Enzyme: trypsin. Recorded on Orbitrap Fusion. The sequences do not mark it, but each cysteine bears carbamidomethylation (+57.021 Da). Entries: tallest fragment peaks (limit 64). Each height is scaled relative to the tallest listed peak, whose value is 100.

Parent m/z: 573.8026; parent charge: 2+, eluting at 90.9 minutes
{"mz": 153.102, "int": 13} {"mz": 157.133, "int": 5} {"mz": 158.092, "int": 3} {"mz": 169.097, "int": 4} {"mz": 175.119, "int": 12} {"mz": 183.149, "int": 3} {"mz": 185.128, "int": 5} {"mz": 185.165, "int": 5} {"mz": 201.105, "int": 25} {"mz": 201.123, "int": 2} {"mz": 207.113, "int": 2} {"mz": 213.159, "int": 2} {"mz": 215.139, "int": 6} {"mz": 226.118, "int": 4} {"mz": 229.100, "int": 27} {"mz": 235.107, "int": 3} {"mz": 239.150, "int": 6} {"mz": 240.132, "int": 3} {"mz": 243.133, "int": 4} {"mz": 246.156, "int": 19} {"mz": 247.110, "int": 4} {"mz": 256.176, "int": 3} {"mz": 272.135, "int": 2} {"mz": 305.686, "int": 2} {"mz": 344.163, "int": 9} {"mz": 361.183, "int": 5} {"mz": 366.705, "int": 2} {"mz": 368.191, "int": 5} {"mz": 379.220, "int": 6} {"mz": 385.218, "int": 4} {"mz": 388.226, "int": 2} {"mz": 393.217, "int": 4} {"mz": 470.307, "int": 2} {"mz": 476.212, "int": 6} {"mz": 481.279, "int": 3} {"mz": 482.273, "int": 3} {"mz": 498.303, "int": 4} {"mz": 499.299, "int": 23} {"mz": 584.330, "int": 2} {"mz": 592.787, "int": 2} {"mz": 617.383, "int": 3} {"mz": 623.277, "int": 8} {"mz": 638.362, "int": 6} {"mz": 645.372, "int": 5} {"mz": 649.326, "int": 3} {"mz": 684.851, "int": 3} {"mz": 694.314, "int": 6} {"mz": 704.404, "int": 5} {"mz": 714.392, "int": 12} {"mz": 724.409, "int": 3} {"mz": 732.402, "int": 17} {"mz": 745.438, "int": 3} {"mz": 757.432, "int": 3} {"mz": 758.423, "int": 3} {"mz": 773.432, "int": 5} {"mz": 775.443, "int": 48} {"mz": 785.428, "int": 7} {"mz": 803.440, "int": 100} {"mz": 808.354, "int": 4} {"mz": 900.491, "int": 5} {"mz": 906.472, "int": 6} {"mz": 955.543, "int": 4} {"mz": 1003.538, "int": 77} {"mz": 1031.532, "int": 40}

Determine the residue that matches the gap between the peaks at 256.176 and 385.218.
It works out to 129.042, which fits glutamate (E) (residue mass 129.043).

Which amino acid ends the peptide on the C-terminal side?
Proline, i.e. P.

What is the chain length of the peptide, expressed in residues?
10 residues.

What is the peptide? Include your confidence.
VREIFSAPMP (near certain, 99%)

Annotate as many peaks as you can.
229.100 [y2-H2O]; 239.150 [b2-NH3]; 247.110 [y2]; 256.176 [b2]; 344.163 [y3]; 366.705 [b6++]; 368.191 [b3-NH3]; 385.218 [b3]; 393.217 [b7-H2O++]; 470.307 [a4]; 481.279 [b4-NH3]; 498.303 [b4]; 645.372 [b5]; 704.404 [a6]; 714.392 [b6-H2O]; 732.402 [b6]; 775.443 [a7]; 785.428 [b7-H2O]; 803.440 [b7]; 900.491 [b8]; 1003.538 [a9]; 1031.532 [b9]

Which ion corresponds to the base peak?
m/z 803.440, ion b7, the first 7 residues (VREIFSA), charge 1+.